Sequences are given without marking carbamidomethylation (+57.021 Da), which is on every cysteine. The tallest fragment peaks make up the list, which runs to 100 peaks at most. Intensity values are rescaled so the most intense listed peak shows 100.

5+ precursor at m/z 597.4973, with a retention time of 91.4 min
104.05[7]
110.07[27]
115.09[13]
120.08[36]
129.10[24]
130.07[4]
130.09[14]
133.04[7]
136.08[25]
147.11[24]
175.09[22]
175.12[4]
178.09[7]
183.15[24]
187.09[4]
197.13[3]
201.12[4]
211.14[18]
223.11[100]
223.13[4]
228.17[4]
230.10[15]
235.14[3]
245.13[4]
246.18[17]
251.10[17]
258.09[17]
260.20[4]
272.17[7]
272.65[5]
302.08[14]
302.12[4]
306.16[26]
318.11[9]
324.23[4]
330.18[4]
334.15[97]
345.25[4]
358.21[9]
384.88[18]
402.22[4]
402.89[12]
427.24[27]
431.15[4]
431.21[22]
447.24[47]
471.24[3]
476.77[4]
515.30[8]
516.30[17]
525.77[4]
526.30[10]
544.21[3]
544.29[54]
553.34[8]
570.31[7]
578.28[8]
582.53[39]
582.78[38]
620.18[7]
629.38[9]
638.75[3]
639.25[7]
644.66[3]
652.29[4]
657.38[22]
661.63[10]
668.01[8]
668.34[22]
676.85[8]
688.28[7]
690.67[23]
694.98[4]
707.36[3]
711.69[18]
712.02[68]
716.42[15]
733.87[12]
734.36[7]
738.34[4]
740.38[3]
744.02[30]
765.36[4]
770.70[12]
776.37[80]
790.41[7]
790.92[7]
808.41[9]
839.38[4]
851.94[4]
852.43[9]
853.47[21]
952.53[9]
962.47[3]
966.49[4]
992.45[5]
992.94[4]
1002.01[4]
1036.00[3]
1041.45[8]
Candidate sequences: {"FWIPLPCSCDKLNGEDVVHYAHVVK": "firm"}
Elemental formula: C136H203N35O37S2 | Calculated mass: 2982.4521 Da | Precursor mass error: -0.6 ppm | Share of listed intensity explained: 55% | Bonds covered: 17 of 24
What each peak is: y1 at 147.11 | y2 at 246.18 | y3 at 345.25 | y5 at 553.34 | y6 at 716.42 | y7 at 853.47 | y7 2+ at 427.24 | y8 at 952.53 | y8 2+ at 476.77 | y9 2+ at 526.30 | y12 2+ at 676.85 | y13 2+ at 733.87 | y14 2+ at 790.41 | y18 3+ at 690.67 | y19 3+ at 744.02 | y20 3+ at 776.37 | b2 at 334.15 | b3 at 447.24 | b4 at 544.29 | b5 at 657.38 | y1-H2O at 129.10 | y1-NH3 at 130.09 | y2-H2O at 228.17 | y12-NH3 2+ at 668.34 | a2 at 306.16 | a5 at 629.38 | int. IP-CO at 183.15 | int. IP at 211.14 | int. PC-CO at 230.10 | int. PC at 258.09 | int. IPL at 324.23 | int. VHYA at 471.24 | int. PCSCD at 620.18 | H immonium at 110.07 | F immonium at 120.08 | C(cam) immonium at 133.04 | Y immonium at 136.08 | y14 2+ 13C at 790.92

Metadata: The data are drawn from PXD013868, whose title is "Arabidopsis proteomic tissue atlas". Sample species: Arabidopsis thaliana. Atlas of the proteome and phosphoproteome of 30 tissues of Arabidopsis thaliana Col-0, with protein complex profiling by size-exclusion chromatography in leaf, flower and root, and a seed protein chase experiment with cycloheximide or MG132 over 8 to 24 h. Each sample was deeply fractionated offline, so runs are fractions of samples. Recorded for this sample: strain: Columbia-0; genotype: wild type. The proteins were cleaved with trypsin. Setup: Q Exactive HF, HCD.